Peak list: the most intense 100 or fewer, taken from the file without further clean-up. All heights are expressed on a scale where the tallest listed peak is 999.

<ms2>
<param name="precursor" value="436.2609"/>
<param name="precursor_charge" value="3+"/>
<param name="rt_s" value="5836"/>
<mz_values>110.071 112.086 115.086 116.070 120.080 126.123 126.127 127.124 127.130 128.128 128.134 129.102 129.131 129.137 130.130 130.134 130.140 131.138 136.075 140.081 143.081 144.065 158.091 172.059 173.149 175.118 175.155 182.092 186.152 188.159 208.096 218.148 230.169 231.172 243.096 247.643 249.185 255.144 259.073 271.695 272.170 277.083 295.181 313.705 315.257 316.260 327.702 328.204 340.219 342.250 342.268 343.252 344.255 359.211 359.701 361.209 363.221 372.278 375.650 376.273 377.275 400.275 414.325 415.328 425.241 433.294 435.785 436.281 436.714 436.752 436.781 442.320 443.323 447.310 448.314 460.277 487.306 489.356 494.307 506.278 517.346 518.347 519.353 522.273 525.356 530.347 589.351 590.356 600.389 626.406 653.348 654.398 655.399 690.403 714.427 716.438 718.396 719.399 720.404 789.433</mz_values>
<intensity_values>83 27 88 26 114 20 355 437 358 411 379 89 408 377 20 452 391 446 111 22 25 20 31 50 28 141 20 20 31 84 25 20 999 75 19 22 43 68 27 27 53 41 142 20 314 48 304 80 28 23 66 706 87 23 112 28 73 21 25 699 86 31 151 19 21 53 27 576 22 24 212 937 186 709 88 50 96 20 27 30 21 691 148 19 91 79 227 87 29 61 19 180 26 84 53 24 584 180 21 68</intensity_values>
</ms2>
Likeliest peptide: (tmt)-IVM(ox)EAAAK(tmt)
Conf.: 0.99
Formula: C52[13C]8H105N11[15N]2O16S; Calculated mass: 1305.7732 Da; Mass error: -9.4 ppm; Share of listed intensity explained: 76%; Bond coverage: 7 of 7; Precursor neutral mass: 1305.761 Da
Assigned peaks: 115.09: internal AA-CO, 126.12: reporter, 126.13: reporter, 127.12: reporter, 127.13: reporter, 128.13: reporter, 128.13: reporter, 129.13: reporter, 129.14: reporter, 130.13: reporter, 130.13: reporter, 130.14: reporter, 131.14: reporter, 143.08: internal AA, 230.17: whole tag, 231.17: whole tag isotope, 259.07: internal M(ox)E-H2O, 277.08: internal M(ox)E, 315.26: a1+, 316.26: a1+ isotope, 343.25: b1+, 344.26: b1+ isotope, 376.27: y1+, 377.28: y1+ isotope, 414.33: a2+, 415.33: a2+ isotope, 442.32: b2+, 443.32: b2+ isotope, 447.31: y2+, 448.31: y2+ isotope, 518.35: y3+, 519.35: y3+ isotope, 525.36: b3-CH4SO+, 589.35: b3+, 590.36: b3+ isotope, 654.40: b4-CH4SO+, 655.40: b4-CH4SO+ isotope, 690.40: a4+, 718.40: b4+, 719.40: b4+ isotope, 720.40: b4+ 2nd isotope, 789.43: b5+

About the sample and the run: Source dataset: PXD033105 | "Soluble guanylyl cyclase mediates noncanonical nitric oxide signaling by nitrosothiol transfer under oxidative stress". Species in the dataset: Mus musculus and Rattus norvegicus. Peptides were produced with trypsin as the protease. Instrument = Q Exactive HF.